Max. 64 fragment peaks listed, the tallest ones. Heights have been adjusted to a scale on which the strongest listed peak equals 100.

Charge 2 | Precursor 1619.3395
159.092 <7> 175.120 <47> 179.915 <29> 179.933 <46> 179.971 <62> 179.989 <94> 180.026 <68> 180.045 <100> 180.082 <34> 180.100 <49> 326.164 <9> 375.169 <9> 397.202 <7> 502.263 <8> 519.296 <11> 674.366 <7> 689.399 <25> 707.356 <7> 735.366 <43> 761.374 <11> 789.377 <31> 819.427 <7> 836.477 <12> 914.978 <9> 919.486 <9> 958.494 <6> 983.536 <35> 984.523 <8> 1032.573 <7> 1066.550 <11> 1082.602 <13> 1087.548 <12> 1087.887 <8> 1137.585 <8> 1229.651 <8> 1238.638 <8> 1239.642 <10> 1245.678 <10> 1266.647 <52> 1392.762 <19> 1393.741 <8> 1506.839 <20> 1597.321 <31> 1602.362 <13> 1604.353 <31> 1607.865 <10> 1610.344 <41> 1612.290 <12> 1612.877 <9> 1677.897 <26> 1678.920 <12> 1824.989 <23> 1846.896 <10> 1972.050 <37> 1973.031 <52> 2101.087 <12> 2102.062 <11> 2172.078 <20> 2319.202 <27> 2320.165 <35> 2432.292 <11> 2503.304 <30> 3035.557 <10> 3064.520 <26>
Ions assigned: W immonium at 159.092; y1 at 175.120; b4-H2O at 375.169; y5-NH3 at 502.263; y5 at 519.296; y7 at 689.399; b6 at 735.366; b7-NH3 at 789.377; y8-NH3 at 819.427; y8 at 836.477; b16-NH3 2+ at 914.978; b8 at 919.486; y9 at 983.536; b9 at 1066.550; y10 at 1082.602; b10 at 1137.585; a11 at 1238.638; a11 13C at 1239.642; y11 at 1245.678; b11 at 1266.647; y12 at 1392.762; p-H2O 2+ at 1610.344; y15 at 1677.897; y16 at 1824.989; y17 at 1972.050; y18 at 2101.087; y19 at 2172.078; y20 at 2319.202; y21 at 2432.292; y22 at 2503.304
Sequence: SASFWRAIFAEFFATLFYVFFGLGSSLR (secure, 99%)
Modifications: none; Formula: C161H221N35O37; Mass error: +4.8 ppm; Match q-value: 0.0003; Species: Homo sapiens; Measured neutral mass: 3236.664 Da; Order taken from the database: S1-R6, A14-L16, G22-L23, G24-L27

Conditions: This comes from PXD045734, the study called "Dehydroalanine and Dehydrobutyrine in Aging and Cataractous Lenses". Source organism: Homo sapiens. Experimental condition: material: lens fiber cells; extract: urea-insoluble fraction. Proteolysis was carried out with trypsin. Mass spectrometer Q Exactive, fragmentation HCD.